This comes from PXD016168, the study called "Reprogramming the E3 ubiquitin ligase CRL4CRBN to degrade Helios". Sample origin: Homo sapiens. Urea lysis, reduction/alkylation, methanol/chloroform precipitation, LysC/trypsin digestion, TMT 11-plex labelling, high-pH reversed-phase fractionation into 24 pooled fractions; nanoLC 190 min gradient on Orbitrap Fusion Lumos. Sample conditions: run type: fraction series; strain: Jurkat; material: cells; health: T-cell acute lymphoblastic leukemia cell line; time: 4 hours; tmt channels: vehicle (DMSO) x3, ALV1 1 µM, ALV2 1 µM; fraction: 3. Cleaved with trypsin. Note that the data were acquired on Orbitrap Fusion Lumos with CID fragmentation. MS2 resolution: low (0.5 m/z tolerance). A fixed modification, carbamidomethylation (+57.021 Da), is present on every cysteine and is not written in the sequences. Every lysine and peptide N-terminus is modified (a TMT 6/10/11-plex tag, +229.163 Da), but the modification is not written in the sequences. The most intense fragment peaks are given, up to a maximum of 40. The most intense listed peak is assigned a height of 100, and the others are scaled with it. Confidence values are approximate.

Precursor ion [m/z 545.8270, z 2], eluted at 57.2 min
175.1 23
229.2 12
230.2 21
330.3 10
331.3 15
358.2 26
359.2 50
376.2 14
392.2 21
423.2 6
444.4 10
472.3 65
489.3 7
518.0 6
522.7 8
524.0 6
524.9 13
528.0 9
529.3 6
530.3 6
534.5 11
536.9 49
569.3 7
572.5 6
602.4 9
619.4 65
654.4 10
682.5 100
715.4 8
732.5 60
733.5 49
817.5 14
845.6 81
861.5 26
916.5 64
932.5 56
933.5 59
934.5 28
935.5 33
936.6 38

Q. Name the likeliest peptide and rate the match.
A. ELPLYAR [0.99]

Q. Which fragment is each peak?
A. 175.1 [y1], 229.2 [y2-NH3], 331.3 [a1], 359.2 [b1], 392.2 [y3-NH3], 444.4 [a2], 472.3 [b2], 536.9 [precursor-H2O++], 569.3 [b3], 602.4 [y5-NH3], 619.4 [y5], 654.4 [a4], 682.5 [b4], 715.4 [y6-NH3], 732.5 [y6], 817.5 [a5], 845.6 [b5], 916.5 [b6]

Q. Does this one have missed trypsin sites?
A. None present.

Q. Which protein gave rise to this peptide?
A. Long-chain fatty acid transport protein 4 (SLC27A4, Q6P1M0), residues 572 to 578.

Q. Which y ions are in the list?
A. y1, y5 and y6.